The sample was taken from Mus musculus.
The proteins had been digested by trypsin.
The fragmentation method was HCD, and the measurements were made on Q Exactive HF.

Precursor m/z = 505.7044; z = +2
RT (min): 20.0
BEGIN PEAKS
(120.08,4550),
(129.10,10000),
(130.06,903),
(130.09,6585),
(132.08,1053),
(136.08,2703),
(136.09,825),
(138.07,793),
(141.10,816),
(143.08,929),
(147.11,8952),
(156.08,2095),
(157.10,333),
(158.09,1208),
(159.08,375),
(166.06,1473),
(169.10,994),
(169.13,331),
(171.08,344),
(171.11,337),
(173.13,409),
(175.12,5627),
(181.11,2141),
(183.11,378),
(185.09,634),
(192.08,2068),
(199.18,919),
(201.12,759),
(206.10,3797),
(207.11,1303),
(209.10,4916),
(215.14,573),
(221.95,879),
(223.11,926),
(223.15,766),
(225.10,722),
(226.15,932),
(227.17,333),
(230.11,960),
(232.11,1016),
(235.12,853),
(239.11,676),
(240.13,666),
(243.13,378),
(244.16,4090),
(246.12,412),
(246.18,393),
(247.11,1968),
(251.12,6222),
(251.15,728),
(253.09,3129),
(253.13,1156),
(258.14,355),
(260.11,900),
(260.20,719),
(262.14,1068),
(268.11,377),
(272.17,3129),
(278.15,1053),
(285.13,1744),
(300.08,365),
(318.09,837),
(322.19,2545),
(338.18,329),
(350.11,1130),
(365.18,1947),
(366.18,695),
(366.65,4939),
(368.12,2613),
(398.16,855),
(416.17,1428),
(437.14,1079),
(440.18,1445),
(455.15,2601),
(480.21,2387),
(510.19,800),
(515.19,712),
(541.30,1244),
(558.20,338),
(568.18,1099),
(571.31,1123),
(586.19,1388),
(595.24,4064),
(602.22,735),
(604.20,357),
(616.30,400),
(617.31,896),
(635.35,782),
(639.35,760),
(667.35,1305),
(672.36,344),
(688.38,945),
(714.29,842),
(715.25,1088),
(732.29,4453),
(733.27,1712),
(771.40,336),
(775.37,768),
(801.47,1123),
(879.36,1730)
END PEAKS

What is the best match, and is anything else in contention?
MFHDDSMK - 99%

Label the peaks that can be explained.
120.08: F immonium; 129.10: y1-18; 130.09: y1-17; 147.11: y1; 251.12: a2; 278.15: y2; 300.08: internal DDS-18; 318.09: internal DDS; 365.18: y3; 366.65: y6^2; 368.12: internal HDD; 398.16: b3-18; 416.17: b3; 440.18: y7^2; 455.15: internal HDDS; 480.21: y4; 515.19: internal FHDD; 595.24: y5; 714.29: y6-18; 715.25: b6-18; 732.29: y6; 879.36: y7

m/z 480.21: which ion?
Peak m/z 480.21 -> y4: the last 4 residues (DSMK), charge 1+.